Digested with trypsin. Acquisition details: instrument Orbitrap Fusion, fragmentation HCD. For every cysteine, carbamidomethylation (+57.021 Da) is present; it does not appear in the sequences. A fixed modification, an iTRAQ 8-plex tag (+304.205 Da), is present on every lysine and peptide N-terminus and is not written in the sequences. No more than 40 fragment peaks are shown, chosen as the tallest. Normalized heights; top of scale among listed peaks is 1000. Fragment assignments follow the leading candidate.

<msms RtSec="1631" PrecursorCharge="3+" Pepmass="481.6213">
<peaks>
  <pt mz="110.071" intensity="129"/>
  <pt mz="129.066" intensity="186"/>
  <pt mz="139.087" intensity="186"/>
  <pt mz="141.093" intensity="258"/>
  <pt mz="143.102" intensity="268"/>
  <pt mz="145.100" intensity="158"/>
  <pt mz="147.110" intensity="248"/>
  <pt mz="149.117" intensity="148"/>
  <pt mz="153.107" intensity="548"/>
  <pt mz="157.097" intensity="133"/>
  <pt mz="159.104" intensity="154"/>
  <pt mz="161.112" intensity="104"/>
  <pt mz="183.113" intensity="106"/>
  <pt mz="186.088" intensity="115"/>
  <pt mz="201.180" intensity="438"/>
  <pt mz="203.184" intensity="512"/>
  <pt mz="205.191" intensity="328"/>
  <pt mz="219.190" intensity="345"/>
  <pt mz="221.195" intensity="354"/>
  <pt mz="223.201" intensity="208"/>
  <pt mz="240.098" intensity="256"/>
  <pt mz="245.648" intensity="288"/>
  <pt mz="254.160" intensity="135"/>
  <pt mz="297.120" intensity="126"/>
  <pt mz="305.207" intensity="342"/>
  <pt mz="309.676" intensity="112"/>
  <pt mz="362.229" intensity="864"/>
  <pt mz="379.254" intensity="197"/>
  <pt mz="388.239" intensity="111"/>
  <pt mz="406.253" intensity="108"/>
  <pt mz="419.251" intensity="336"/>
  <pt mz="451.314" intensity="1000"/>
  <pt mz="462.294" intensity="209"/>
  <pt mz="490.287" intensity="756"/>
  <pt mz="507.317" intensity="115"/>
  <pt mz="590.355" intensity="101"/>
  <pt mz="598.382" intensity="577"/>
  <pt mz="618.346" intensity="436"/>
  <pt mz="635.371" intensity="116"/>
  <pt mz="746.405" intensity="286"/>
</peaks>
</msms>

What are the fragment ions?
y1 +K: 451.314
y2 +F: 598.382
b1 +G: 362.229
b2 +Q: 490.287
b3 +Q: 618.346
b4 +Q: 746.405
a2: 462.294
a3: 590.355
intact tag: 305.207

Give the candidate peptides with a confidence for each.
1. GQQQVFK (prob. 99%)

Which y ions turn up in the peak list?
y1 and y2.

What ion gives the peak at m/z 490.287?
mz=490.287; ion=b2; description=the first 2 residues (GQ), charge 1+